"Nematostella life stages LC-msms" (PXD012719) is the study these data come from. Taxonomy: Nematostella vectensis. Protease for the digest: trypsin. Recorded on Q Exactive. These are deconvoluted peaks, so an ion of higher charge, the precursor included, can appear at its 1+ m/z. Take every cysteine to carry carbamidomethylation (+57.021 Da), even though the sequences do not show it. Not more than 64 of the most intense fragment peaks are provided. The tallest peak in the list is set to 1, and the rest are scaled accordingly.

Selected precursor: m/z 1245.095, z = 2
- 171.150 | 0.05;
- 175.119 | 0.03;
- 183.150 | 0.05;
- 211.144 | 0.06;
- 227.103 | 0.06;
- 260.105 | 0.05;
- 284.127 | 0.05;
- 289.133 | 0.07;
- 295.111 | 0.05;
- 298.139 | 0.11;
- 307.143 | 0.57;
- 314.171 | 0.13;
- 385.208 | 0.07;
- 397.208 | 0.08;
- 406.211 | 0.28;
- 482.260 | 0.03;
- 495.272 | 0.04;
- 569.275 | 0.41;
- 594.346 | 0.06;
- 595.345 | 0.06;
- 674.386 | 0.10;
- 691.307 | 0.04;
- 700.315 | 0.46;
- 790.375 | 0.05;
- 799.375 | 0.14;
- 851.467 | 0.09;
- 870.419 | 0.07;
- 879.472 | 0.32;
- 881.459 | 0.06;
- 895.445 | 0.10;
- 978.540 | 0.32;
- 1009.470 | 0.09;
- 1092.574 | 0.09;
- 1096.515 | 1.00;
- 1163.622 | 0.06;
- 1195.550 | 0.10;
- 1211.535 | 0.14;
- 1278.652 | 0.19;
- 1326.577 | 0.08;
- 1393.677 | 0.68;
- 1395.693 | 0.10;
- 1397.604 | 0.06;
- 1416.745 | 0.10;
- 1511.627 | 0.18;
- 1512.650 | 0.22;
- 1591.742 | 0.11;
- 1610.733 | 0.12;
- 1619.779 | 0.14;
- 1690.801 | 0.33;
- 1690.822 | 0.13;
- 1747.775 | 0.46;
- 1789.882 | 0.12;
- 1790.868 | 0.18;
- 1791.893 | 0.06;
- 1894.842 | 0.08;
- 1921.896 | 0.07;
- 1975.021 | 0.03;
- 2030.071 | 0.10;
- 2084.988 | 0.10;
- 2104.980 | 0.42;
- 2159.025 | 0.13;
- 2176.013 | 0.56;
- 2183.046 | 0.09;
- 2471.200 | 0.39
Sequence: VVDAPIFHVNADDPEAVMYVCK
How sure: very strong
Other candidates: none in contention
PTMs: only the fixed ones
Formula: C111H169N27O34S2
Calculated mass: 2488.1767 Da
Explained intensity: 77%
Organism: Nematostella vectensis
Precursor neutral mass: 2488.175 Da
Explained peaks: 171.150 a2 | 183.150 internal PI-CO | 211.144 internal PI | 227.103 internal PE | 260.105 internal VC | 289.133 y2-H2O | 295.111 internal MY | 298.139 internal PEA | 307.143 y2 | 314.171 b3 | 385.208 b4 | 397.208 internal DAPI | 406.211 y3 | 482.260 b5 | 495.272 internal PIFH | 569.275 y4 | 595.345 b6 | 691.307 internal PEAVMY | 700.315 y5 | 799.375 y6 | 870.419 y7 | 879.472 b8 | 895.445 b17^2 | 978.540 b9 | 1092.574 b10 | 1096.515 y9 | 1163.622 b11 | 1195.550 y21^2 | 1211.535 y10 | 1278.652 b12 | 1326.577 y11 | 1393.677 b13 | 1397.604 y12 | 1610.733 y14 | 1619.779 b15 | 1690.801 b16 | 1747.775 y15 | 1789.882 b17 | 1894.842 y16 | 2104.980 y18 | 2176.013 y19 | 2183.046 b20